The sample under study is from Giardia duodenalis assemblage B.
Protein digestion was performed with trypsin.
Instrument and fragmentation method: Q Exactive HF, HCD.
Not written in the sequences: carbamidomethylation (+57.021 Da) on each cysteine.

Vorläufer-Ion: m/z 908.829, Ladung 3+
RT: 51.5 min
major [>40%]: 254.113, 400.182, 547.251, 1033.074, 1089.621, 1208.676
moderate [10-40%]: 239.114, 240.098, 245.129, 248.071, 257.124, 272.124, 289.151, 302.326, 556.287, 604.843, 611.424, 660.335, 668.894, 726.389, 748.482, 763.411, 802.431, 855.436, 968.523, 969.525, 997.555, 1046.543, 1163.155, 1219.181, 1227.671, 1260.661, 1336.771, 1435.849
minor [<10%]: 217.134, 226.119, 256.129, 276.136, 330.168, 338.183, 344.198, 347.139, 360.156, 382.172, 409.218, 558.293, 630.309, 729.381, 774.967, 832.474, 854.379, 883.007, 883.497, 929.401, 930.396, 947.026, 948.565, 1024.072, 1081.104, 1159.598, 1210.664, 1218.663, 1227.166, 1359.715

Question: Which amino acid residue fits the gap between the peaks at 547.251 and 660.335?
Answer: The distance between the peaks is 113.084, which fits the residue mass of leucine or isoleucine (L/I), 113.084.

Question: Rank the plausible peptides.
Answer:
* [Acetyl]-TQQFLATQTDLVKPYAEHPLILR, probability 99%

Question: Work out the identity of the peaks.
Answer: 1208.676 (y10) | 547.251 (b4) | 254.113 (b2-H2O) | 400.182 (b3) | 1033.074 (y18^2+) | 1089.621 (y19^2+) | 997.555 (y17^2+) | 257.124 (int(QQ)) | 1336.771 (y11) | 1163.155 (y20^2+) | 611.424 (y5) | 748.482 (y6) | 272.124 (b2) | 660.335 (b5) | 668.894 (y11^2+) | 1435.849 (y12) | 604.843 (y10^2+) | 883.007 (y15^2+) | 382.172 (b3-H2O) | 947.026 (y16^2+) | 1218.663 (y21-NH3^2+) | 948.565 (y8) | 774.967 (y13^2+) | 1081.104 (y19-NH3^2+) | 832.474 (y14^2+) | 330.168 (int(TDL)) | 1024.072 (y18-H2O^2+) | 276.136 (int(QF))

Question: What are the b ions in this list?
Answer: b2, b3, b4 and b5.